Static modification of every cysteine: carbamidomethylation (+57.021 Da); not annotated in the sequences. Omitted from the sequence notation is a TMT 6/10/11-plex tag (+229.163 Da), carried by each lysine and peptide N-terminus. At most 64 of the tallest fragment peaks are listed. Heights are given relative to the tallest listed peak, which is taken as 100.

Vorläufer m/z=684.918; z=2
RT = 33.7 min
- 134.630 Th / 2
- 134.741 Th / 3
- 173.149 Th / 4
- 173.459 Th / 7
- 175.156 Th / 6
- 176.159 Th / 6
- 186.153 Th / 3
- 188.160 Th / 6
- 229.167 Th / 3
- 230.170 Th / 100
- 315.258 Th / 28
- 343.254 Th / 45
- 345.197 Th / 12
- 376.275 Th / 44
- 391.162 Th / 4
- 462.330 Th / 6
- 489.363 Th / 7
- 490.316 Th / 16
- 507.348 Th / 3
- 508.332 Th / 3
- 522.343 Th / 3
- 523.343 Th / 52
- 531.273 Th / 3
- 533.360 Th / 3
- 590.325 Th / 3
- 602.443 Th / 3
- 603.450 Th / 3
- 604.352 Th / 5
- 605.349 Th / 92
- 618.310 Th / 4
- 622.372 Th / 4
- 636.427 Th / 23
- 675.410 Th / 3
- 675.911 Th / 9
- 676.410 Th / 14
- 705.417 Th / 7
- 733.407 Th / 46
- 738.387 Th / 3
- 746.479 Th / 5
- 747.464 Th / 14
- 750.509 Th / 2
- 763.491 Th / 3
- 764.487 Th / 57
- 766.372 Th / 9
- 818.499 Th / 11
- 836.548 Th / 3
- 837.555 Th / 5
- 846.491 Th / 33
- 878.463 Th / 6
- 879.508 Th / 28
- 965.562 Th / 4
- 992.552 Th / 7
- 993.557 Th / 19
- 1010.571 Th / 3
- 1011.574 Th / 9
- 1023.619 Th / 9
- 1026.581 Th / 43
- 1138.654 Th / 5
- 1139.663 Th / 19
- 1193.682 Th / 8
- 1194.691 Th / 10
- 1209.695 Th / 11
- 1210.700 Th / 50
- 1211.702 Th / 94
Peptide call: LFDQIFK
Assignment confidence: 99%
Mods: only the fixed ones
Theoretical neutral mass: 1367.8219 Da
Intensity explained: 66%
Order not shown by the fragments: none
Interpreted peaks: intact tag at 230.170, a1 at 315.258, b1 at 343.254, y1 at 376.275, FDQ internal at 391.162, a2 at 462.330, b2 at 490.316, y2 at 523.343, b3 at 605.349, y3 at 636.427, precursor-H2O^2 at 675.911, precursor-NH3^2 at 676.410, a4 at 705.417, b4 at 733.407, y4-H2O at 746.479, y4-NH3 at 747.464, y4 at 764.487, a5 at 818.499, b5 at 846.491, y5 at 879.508, a6 at 965.562, b6 at 993.557, y6 at 1026.581
Probable co-eluting peptide: DWSFILK, 2+, precursor 683.91. Ions: y2 at 489.363, b2 at 531.273, y3 at 602.443, b3 at 618.310, y5 at 836.548, b5 at 878.463

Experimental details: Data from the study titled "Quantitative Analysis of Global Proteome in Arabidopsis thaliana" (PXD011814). Species of origin: Arabidopsis thaliana. Sample details: material: seedling. Protein digestion was performed with trypsin. Instrument: Q Exactive (fragmentation by HCD).